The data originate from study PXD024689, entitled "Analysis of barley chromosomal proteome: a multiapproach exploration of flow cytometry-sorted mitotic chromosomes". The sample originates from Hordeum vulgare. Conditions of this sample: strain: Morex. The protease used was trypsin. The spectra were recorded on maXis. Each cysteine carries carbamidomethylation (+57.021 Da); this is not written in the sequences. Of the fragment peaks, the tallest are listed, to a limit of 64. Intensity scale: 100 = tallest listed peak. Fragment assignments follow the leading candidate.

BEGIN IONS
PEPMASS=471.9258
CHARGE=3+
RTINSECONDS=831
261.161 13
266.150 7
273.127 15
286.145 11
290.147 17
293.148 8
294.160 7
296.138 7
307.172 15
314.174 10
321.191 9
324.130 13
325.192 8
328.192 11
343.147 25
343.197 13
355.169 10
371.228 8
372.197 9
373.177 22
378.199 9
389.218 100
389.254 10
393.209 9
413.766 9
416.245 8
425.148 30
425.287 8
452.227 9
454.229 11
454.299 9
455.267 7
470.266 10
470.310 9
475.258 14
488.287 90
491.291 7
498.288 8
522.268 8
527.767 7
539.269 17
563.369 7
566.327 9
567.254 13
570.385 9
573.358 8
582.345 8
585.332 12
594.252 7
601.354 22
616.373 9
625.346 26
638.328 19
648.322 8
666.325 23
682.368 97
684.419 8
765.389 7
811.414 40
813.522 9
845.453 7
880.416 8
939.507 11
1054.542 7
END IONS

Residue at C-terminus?
Arginine (R)

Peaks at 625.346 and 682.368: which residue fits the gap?
A residue mass of 57.021, that of glycine (G), matches the observed gap of 57.022.

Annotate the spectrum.
389.218 (y3) | 682.368 (y6) | 488.287 (y4) | 811.414 (y7) | 625.346 (y5) | 373.177 (internal DKE) | 290.147 (y2) | 475.258 (b4) | 343.197 (internal VDK) | 261.161 (b2) | 324.130 (internal EGH) | 939.507 (y8) | 314.174 (internal VVD) | 452.227 (internal KEGH) | 527.767 (y9 2+) | 294.160 (internal GHV) | 1054.542 (y9)

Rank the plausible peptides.
FLVDKEGHVVDR
P(correct): 99%

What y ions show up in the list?
y2, y3, y4, y5, y6, y7, y8 and y9.

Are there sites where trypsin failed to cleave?
Yes, 1: after K5.

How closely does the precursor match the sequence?
Calculation gives m/z 471.9210, hence an error of +10.1 ppm.

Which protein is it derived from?
Glutathione peroxidase (LOC123427543, A0A8I6WH86), residues 136 to 147; number of other genes with the same peptide: 1.